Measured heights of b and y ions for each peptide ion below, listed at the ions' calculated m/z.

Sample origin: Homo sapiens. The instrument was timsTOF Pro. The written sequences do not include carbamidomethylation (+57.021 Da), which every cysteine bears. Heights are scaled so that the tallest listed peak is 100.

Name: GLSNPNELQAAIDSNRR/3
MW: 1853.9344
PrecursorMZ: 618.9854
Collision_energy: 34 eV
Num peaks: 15
451.744 38 y8(2+)
515.773 88 y9(2+)
532.295 8 y4
572.315 75 y10(2+)
583.283 55 b6
636.836 29 y11(2+)
647.322 57 y5
693.858 79 y12(2+)
742.384 85 y13(2+)
760.406 49 y6
799.406 100 y14(2+)
831.443 48 y7
842.922 61 y15(2+)
899.464 58 y16(2+)
1030.539 26 y9

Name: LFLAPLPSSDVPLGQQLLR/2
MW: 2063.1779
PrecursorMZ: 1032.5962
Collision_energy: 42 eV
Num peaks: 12
261.160 68 b2
374.244 8 b3
445.281 35 b4
542.334 100 b5
655.418 98 b6
714.426 46 y6
752.471 27 b7
924.562 44 y8
1225.690 30 y11
1350.767 26 b13
1409.775 33 y13
1619.911 44 y15

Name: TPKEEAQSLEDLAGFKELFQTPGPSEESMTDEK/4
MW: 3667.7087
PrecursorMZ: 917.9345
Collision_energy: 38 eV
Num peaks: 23
557.275 96 b10(2+)
576.740 50 y10(2+)
585.288 15 b5
605.251 76 y11(2+)
614.788 77 b11(2+)
623.271 7 y5
653.777 85 y12(2+)
656.325 42 b6
671.330 100 b12(2+)
704.301 68 y13(2+)
706.849 51 b13(2+)
839.345 26 y7
994.005 76 b18(2+)
1067.539 27 b19(2+)
1129.020 59 y20(2+)
1131.568 76 b20(2+)
1152.473 14 y10
1164.539 53 y21(2+)
1182.092 7 b21(2+)
1278.594 38 y23(2+)
1306.547 54 y12
1307.655 18 b24(2+)
1671.764 7 y30(2+)

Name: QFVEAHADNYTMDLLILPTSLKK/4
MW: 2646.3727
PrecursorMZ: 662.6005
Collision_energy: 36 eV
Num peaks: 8
393.758 56 y7(2+)
475.324 50 y4
575.282 63 b5
576.372 28 y5
638.783 100 b11(2+)
673.424 99 y6
786.508 45 y7
899.592 60 y8

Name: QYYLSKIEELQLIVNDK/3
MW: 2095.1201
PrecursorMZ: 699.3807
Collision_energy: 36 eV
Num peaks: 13
376.183 69 y3
475.251 45 y4
568.277 51 b4
588.335 84 y5
655.309 66 b5
701.419 52 y6
721.417 78 y12(2+)
764.933 100 y13(2+)
821.475 88 y14(2+)
829.478 70 y7
903.006 58 y15(2+)
942.562 41 y8
984.538 83 y16(2+)

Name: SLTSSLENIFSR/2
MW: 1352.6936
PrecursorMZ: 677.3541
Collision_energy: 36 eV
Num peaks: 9
262.151 63 y2
409.219 100 y3
522.303 87 y4
636.346 30 y5
765.389 33 y6
878.473 55 y7
965.505 56 y8
1052.537 55 y9
1153.585 43 y10